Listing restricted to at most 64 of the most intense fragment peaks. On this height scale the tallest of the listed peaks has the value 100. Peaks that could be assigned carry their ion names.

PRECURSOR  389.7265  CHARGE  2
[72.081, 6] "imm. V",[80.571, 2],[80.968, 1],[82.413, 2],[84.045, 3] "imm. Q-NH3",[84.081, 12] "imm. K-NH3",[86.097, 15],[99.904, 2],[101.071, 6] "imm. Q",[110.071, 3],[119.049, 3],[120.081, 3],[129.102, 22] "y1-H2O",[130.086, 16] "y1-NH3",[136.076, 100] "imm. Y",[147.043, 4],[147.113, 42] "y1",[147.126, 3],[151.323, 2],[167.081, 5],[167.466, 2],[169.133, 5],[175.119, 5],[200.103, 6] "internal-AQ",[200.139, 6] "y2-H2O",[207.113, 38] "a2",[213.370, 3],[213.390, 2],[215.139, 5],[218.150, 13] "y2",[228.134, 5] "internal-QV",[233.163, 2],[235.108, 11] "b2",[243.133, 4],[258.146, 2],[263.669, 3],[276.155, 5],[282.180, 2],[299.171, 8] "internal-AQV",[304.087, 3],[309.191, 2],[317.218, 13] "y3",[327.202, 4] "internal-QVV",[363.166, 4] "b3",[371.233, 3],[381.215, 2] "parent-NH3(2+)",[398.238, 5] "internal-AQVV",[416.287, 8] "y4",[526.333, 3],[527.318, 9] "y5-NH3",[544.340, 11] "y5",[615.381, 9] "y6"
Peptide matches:
#1 YAQVVAK [0.99]
Modifications: none | Elemental formula: C36H59N9O10 | Precursor error: -0.1 ppm | Explained intensity: 79% | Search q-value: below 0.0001 | Precursor neutral mass: 777.438 Da | Residues whose order the peaks leave open: none

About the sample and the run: The sample was prepared from Maribacter sp. MAR_2009_72. The peptides result from digestion with trypsin. The mass spectrometer used was Q Exactive HF, with HCD as the fragmentation method.